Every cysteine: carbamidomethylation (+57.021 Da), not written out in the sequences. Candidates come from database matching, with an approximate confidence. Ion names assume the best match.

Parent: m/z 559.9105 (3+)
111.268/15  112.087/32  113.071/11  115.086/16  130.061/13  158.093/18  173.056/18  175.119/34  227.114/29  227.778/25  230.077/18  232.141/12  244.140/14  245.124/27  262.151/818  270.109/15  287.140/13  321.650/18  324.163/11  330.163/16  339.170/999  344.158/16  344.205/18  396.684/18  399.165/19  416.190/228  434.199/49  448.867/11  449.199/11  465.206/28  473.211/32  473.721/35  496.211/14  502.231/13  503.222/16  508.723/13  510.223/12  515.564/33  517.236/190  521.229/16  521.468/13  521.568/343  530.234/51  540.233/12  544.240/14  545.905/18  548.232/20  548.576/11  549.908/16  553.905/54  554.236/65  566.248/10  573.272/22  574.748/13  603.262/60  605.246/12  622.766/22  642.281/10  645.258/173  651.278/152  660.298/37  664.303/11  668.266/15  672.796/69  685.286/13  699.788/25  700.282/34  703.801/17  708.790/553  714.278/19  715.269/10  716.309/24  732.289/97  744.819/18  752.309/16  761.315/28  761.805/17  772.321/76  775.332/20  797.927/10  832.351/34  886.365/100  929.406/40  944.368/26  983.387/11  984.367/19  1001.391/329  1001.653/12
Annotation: 175.119 y(1) | 262.151 y(2) | 434.199 y(4) | 339.170 y(6)^2 | 396.684 y(7)^2 | 473.721 y(9)^2 | 517.236 y(10)^2 | 574.748 y(11)^2 | 603.262 y(12)^2 | 521.568 y(16)^3 | 173.056 b(2) | 230.077 b(3) | 473.211 b(5) | 530.234 b(6) | 645.258 b(7) | 732.289 b(8) | 886.365 b(10) | 1001.391 b(11) | 622.766 b(13)^2 | 651.278 b(14)^2 | 708.790 b(15)^2 | 752.309 b(16)^2 | 158.093 y(1)-17 | 244.140 y(2)-18 | 245.124 y(2)-17 | 416.190 y(4)-18 | 573.272 y(5)-17 | 287.140 y(5)-17^2 | 330.163 y(6)-18^2 | 775.332 y(7)-17 | 832.351 y(8)-17 | 929.406 y(9)-17 | 465.206 y(9)-17^2 | 508.723 y(10)-17^2 | 672.796 y(13)-17^2 | 716.309 y(14)-17^2 | 744.819 y(15)-17^2 | 714.278 b(8)-18 | 715.269 b(8)-17 | 983.387 b(11)-18 | 984.367 b(11)-17 | 699.788 b(15)-18^2 | 700.282 b(15)-17^2 | 553.905 parent-18^3 | 554.236 parent-17^3 | 270.109 internal PGD | 112.087 immonium R-17
Best match: DGGSRGDSPGDSRGDSR (confident, 99%)
Formula: C61H100N26O30 | Precursor error: -0.1 ppm | Share of listed intensity explained: 87% | Bonds covered: 13 of 16 | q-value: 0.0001

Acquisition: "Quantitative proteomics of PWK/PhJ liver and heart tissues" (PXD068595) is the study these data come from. Source organism: Mus musculus. Recorded for this sample: strain: PWK/PhJ; material: heart. Digestion was done with trypsin. The fragmentation method was HCD, and the measurements were made on Orbitrap Exploris 480.